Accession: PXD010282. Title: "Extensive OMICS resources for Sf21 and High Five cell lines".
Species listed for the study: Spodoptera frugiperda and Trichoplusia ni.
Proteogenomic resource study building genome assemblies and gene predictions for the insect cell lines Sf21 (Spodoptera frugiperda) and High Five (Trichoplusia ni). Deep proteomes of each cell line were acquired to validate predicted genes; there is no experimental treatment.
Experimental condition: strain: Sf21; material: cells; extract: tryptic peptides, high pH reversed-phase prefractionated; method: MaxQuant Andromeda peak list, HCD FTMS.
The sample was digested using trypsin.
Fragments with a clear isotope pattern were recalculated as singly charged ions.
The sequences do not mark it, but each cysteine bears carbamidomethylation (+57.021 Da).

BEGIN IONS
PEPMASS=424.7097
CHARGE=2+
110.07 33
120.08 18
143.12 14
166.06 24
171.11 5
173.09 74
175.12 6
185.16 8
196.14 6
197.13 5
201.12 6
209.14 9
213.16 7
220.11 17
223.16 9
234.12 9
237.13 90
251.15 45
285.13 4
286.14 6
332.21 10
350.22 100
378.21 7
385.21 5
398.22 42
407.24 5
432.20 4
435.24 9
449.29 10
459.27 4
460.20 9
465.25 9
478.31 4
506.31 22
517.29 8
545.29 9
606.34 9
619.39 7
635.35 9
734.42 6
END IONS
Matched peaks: 173.09: y2 +PG, 251.15: b2 +LH, 398.22: b3 +F, 545.29: b4 +F, 223.16: a2, 517.29: a4, 432.20: HFF internal, 110.07: imm(H), 120.08: imm(F)
Sequences that fit: {"LHFFMPG": "very likely"}
PTMs: none; Formula: C42H57N9O8S; Calculated mass: 847.4051 Da; Precursor error: -0.3 ppm; Share of listed intensity explained: 36%; Backbone bonds with an ion: 4 of 6; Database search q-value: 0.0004; Measured neutral mass: 847.405 Da